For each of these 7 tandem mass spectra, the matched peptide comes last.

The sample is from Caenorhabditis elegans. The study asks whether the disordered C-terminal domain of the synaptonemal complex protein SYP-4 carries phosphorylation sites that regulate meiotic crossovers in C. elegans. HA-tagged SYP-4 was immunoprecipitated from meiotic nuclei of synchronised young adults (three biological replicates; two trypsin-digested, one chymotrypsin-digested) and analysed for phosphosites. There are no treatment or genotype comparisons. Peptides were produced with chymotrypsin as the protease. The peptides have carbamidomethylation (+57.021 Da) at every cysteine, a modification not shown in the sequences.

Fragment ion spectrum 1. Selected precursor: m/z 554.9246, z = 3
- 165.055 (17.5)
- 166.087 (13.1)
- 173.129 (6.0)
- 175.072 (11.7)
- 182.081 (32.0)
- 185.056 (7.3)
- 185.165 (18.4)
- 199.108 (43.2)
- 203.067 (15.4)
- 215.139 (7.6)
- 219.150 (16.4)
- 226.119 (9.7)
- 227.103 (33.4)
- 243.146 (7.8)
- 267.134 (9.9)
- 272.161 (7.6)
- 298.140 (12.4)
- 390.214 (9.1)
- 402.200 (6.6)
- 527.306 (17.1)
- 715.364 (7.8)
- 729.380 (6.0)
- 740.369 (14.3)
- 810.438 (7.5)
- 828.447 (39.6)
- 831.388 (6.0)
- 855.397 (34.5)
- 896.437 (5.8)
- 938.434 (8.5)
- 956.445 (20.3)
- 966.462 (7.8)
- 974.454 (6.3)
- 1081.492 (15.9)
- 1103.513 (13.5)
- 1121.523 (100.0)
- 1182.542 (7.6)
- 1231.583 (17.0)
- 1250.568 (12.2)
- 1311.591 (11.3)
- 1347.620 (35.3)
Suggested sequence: DSLPEPDRNEKDTF
Assignment confidence: 0.90
Mass error: -0.8 ppm
Peaks accounted for: 1121.523 -> y(9)+, 1347.620 -> y(11)+, 203.067 -> b(2)+, 740.369 -> int. PDRNEK, 1103.513 -> y(9)-H2O+, 166.087 -> y(1)+, 298.140 -> b(3)-H2O+, 1250.568 -> y(10)+, 175.072 -> a(2)+, 267.134 -> y(2)+, 185.056 -> b(2)-H2O+

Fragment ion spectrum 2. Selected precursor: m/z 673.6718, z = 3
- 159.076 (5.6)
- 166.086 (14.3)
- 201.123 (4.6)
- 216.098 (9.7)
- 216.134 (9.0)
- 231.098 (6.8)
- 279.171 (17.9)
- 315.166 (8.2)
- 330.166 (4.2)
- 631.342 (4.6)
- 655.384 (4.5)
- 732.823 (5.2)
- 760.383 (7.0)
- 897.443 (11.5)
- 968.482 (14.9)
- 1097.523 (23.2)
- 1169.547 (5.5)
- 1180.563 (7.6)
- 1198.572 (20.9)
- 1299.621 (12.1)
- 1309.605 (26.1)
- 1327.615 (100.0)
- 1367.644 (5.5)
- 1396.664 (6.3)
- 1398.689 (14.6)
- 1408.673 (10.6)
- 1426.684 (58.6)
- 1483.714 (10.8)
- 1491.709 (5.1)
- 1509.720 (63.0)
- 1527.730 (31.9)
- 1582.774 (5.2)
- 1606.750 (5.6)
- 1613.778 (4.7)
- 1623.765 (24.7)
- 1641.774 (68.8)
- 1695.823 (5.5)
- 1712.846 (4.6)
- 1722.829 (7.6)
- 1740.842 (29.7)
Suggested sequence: SASKKEEHAETEVTNVIF
Assignment confidence: 0.99
Mass error: -1.0 ppm
Peaks accounted for: 1327.615 -> b(12)+, 1641.774 -> b(15)+, 1509.720 -> b(14)-H2O+, 1426.684 -> b(13)+, 1527.730 -> b(14)+, 1740.842 -> b(16)+, 1309.605 -> b(12)-H2O+, 1623.765 -> b(15)-H2O+, 1097.523 -> b(10)+, 1198.572 -> b(11)+, 279.171 -> y(2)+, 968.482 -> b(9)+, 1398.689 -> a(13)+, 166.086 -> y(1)+, 1299.621 -> a(12)+, 897.443 -> b(8)+, 1408.673 -> b(13)-H2O+, 216.098 -> int. TN, 216.134 -> int. SK, 315.166 -> int. VTN, 1180.563 -> b(11)-H2O+, 1722.829 -> b(16)-H2O+, 760.383 -> b(7)+, 231.098 -> int. ET, 159.076 -> b(2)+, 1613.778 -> a(15)+, 1712.846 -> a(16)+, 201.123 -> int. VT, 631.342 -> b(6)+, 330.166 -> int. TEV

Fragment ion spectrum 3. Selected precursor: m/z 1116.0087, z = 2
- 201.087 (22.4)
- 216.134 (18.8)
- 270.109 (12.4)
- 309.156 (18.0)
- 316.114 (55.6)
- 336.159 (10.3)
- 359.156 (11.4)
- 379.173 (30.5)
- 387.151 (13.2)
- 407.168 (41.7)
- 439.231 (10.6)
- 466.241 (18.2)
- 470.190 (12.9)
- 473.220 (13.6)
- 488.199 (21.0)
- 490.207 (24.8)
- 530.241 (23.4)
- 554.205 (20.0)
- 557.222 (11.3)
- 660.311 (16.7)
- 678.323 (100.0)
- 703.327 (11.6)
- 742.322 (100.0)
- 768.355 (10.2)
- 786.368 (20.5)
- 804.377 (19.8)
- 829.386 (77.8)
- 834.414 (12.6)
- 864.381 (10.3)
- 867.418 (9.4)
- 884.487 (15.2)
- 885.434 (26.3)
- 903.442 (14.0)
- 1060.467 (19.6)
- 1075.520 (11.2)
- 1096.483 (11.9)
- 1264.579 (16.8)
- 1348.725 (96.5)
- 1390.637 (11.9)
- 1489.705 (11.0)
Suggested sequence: AEDATSKTVTAEEGVPDGHM(+15.99)GL
Assignment confidence: 0.99
Mass error: -1.4 ppm
Peaks accounted for: 742.322 -> y(7)+, 678.323 -> y(7)-CH4SO+, 316.114 -> b(3)+, 407.168 -> int. PDGH, 885.434 -> b(9)-H2O+, 530.241 -> y(5)+, 201.087 -> b(2)+, 488.199 -> b(5)+, 786.368 -> b(8)-H2O+, 554.205 -> int. PDGHM(+15.99), 804.377 -> b(8)+, 216.134 -> int. SK, 466.241 -> y(5)-CH4SO+, 1264.579 -> y(13)-CH4SO+, 903.442 -> b(9)+, 473.220 -> y(4)+, 387.151 -> b(4)+, 470.190 -> b(5)-H2O+, 834.414 -> y(9)-CH4SO+, 270.109 -> int. PDG, 1390.637 -> b(14)+, 703.327 -> b(7)+, 359.156 -> a(4)+, 557.222 -> b(6)-H2O+, 1075.520 -> b(11)+, 1489.705 -> b(15)+, 336.159 -> y(3)+

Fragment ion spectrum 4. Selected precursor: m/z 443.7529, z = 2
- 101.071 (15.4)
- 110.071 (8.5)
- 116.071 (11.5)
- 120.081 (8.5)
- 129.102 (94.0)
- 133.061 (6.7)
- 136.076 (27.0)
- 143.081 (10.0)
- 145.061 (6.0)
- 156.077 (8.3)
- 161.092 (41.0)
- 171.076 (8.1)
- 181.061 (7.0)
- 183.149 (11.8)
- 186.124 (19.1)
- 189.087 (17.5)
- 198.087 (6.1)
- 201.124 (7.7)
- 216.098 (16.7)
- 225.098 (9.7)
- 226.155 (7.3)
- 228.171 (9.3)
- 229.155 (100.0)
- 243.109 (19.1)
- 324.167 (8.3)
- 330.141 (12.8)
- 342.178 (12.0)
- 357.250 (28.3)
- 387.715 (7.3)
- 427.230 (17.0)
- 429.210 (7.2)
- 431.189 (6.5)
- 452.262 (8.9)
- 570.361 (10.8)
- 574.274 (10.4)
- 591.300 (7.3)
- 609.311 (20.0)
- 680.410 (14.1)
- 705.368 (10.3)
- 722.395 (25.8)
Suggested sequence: TSQNVKPL
Assignment confidence: 0.99
Mass error: -0.8 ppm
Peaks accounted for: 229.155 -> y(2)+, 161.092 -> a(2)+, 357.250 -> y(3)+, 189.087 -> b(2)+, 101.071 -> imm. Q, 330.141 -> int. SQN, 342.178 -> int. QNV, 570.361 -> y(5)+, 171.076 -> b(2)-H2O+, 429.210 -> int. SQNV, 431.189 -> b(4)+

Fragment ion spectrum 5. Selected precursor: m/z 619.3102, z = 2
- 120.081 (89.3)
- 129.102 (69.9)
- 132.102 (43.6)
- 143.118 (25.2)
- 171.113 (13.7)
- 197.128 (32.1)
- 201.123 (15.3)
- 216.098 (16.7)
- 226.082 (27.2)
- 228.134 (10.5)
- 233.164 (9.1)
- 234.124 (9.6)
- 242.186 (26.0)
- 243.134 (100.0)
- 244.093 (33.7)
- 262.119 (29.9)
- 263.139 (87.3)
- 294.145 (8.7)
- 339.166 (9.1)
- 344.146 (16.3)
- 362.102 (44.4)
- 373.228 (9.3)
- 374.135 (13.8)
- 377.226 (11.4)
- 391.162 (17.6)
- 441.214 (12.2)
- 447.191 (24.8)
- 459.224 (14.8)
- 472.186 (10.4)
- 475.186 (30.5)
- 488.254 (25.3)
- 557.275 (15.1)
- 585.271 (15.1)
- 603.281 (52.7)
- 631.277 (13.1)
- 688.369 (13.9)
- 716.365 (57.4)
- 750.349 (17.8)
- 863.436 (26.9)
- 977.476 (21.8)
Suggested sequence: LKMDDIFNEL
Assignment confidence: 0.99
Mass error: -0.1 ppm
Peaks accounted for: 243.134 -> y(2)-H2O+, 120.081 -> imm. F, 716.365 -> b(6)+, 603.281 -> b(5)+, 362.102 -> int. MDD, 132.102 -> y(1)+, 244.093 -> int. NE, 475.186 -> int. MDDI, 262.119 -> int. FN, 226.082 -> int. NE-H2O, 863.436 -> b(7)+, 242.186 -> b(2)+, 488.254 -> b(4)+, 977.476 -> b(8)+, 391.162 -> int. FNE, 216.098 -> int. NE-CO, 344.146 -> int. DDI, 585.271 -> b(5)-H2O+, 688.369 -> a(6)+, 234.124 -> int. FN-CO, 373.228 -> b(3)+

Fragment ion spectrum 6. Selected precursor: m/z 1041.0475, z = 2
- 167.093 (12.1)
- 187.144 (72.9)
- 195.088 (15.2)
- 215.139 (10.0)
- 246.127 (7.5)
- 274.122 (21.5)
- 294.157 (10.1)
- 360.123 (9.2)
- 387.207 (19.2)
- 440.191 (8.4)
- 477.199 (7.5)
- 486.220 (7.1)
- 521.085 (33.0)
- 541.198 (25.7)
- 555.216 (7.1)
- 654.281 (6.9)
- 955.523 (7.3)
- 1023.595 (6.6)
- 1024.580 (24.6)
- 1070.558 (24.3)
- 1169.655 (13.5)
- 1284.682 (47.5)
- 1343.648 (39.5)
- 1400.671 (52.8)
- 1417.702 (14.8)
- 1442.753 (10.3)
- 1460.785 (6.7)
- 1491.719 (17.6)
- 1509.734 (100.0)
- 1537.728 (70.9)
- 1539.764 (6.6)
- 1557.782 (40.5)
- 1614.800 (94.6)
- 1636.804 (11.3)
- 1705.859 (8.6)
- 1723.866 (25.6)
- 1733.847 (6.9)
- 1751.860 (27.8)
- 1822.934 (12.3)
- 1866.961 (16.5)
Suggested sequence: TIPSSVDRTIVDSADGHVVL
Assignment confidence: 0.90
Mass error: +0.2 ppm
Peaks accounted for: 1614.800 -> b(16)+, 187.144 -> a(2)+, 1284.682 -> b(12)+, 1557.782 -> b(15)+, 1751.860 -> b(17)+, 1723.866 -> a(17)+, 1866.961 -> y(18)+, 1169.655 -> b(11)+, 1442.753 -> b(14)+, 294.157 -> int. GHV, 215.139 -> b(2)+, 486.220 -> int. PSSVD, 1733.847 -> b(17)-H2O+, 1539.764 -> b(15)-H2O+

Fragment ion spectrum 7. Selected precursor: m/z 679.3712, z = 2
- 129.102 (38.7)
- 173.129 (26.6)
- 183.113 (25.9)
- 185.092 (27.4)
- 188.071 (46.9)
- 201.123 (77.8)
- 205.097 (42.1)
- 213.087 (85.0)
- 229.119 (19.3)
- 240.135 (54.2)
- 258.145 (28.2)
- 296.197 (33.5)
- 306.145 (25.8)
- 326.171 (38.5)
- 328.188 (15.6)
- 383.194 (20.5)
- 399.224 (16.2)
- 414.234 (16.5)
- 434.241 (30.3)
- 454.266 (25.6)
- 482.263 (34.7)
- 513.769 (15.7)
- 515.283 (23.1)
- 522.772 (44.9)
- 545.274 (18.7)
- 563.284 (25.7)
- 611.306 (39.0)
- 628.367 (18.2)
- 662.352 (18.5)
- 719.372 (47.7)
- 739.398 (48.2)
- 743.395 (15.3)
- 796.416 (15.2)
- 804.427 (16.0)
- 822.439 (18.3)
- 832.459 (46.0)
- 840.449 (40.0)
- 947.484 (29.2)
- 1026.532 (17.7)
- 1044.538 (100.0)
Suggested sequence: LSLPDLGVEKTW
Assignment confidence: 0.99
Mass error: -0.8 ppm
Peaks accounted for: 1044.538 -> y(9)+, 213.087 -> int. PD, 201.123 -> b(2)+, 240.135 -> int. EK-H2O, 719.372 -> y(6)+, 832.459 -> y(7)+, 522.772 -> y(9)++, 205.097 -> y(1)+, 611.306 -> int. PDLGVE, 326.171 -> int. LPD, 482.263 -> int. PDLGV, 296.197 -> b(3)-H2O+, 434.241 -> y(3)+, 947.484 -> y(8)+, 258.145 -> int. EK, 185.092 -> int. PD-CO, 173.129 -> a(2)+, 183.113 -> b(2)-H2O+, 306.145 -> y(2)+, 563.284 -> y(4)+, 383.194 -> int. PDLG, 229.119 -> int. DL, 545.274 -> y(4)-H2O+, 662.352 -> y(5)+, 1026.532 -> y(9)-H2O+, 414.234 -> int. GVEK, 399.224 -> int. LGVE, 513.769 -> y(9)-H2O++